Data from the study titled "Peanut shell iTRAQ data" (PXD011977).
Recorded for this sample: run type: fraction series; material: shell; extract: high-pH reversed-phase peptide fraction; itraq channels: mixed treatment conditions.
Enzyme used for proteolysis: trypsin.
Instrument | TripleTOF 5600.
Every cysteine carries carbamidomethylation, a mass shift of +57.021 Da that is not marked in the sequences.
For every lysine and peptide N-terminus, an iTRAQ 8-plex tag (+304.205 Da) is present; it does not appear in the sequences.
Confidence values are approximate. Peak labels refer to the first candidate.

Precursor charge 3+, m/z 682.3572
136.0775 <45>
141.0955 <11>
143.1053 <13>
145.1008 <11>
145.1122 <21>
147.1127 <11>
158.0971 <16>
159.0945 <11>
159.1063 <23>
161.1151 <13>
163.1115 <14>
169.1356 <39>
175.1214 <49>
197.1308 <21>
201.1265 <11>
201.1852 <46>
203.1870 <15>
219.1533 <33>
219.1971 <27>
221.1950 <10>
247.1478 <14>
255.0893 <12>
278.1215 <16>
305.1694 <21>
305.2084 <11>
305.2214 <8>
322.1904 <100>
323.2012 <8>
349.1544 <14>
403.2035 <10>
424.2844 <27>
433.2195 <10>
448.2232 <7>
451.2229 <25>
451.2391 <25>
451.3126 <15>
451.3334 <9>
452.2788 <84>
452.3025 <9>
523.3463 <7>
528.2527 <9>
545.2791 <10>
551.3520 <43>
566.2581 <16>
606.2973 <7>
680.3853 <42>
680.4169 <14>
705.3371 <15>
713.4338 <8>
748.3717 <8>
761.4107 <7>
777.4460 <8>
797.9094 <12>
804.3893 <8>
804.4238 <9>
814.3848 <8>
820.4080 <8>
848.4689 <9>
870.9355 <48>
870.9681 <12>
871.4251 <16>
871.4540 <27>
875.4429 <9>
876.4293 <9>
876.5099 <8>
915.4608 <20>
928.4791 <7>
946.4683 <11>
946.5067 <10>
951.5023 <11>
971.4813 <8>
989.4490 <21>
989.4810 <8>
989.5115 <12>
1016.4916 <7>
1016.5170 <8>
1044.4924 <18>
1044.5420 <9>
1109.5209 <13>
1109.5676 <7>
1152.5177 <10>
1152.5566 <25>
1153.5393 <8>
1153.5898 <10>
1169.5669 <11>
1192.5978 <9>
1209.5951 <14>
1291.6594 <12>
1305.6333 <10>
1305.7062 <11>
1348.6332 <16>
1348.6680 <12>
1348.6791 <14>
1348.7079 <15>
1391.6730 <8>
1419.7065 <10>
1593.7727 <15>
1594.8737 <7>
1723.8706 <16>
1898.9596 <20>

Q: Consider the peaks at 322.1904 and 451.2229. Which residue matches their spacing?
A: The interval measures 129.0325 and matches glutamate (E), residue mass 129.0426.

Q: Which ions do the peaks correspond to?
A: y1+ at 175.1214, y2+ at 322.1904, y3+ at 451.2229, y4+ at 566.2581, y9+ at 1169.5669, y13+ at 1593.7727, b1+ at 452.2788, b2+ at 551.3520, b3+ at 680.3853, b4+ at 777.4460, b5+ at 876.5099, b11+ at 1594.8737, b12+ at 1723.8706, y3-H2O+ at 433.2195, y5-NH3+ at 705.3371, y6-NH3+ at 804.3893, y7-NH3+ at 875.4429, y8-NH3+ at 989.4810, y9-NH3+ at 1152.5566, y11-NH3+ at 1348.6680, b9-H2O+ at 1305.7062, a1+ at 424.2844, a2+ at 523.3463, Y immonium at 136.0775

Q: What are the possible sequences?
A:
1. FVEPVYNAVRDEFR - firm